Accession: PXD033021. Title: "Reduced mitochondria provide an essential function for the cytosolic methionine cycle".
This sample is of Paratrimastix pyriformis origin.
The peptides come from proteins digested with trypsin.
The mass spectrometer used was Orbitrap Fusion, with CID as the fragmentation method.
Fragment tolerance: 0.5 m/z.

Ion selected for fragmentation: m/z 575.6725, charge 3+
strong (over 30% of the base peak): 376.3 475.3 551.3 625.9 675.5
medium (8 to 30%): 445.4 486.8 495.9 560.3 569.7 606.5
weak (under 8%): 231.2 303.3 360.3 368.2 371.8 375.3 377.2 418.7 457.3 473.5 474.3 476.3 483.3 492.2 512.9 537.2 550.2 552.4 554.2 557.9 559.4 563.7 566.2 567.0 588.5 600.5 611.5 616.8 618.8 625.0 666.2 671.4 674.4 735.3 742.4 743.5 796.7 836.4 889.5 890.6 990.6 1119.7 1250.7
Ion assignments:
376.3 → y(1)
475.3 → y(2)
606.5 → y(3)
735.3 → y(4)
836.4 → y(5)
418.7 → y(5)²⁺
671.4 → b(5)
742.4 → b(6)
371.8 → b(6)²⁺
889.5 → b(7)
445.4 → b(7)²⁺
990.6 → b(8)
495.9 → b(8)²⁺
560.3 → b(9)²⁺
625.9 → b(10)²⁺
675.5 → b(11)²⁺
588.5 → y(3)-H2O
486.8 → b(8)-H2O²⁺
551.3 → b(9)-H2O²⁺
616.8 → b(10)-H2O²⁺
569.7 → prec-H2O³⁺
377.2 → y(1)+i
476.3 → y(2)+i
743.5 → b(6)+i
890.6 → b(7)+i
Proposed sequence: (+229.16)-IASVAAFTEMVK(+229.16), 0.99
PTMs: a TMT 6/10/11-plex tag on the N-terminus and a TMT 6/10/11-plex tag on K12 | Chemical formula: C73[13C]8H135N15[15N]2O21S | Monoisotopic mass: 1723.9948 Da | Share of listed intensity explained: 90% | Bond coverage: 7 of 11 | Taxon: Paratrimastix pyriformis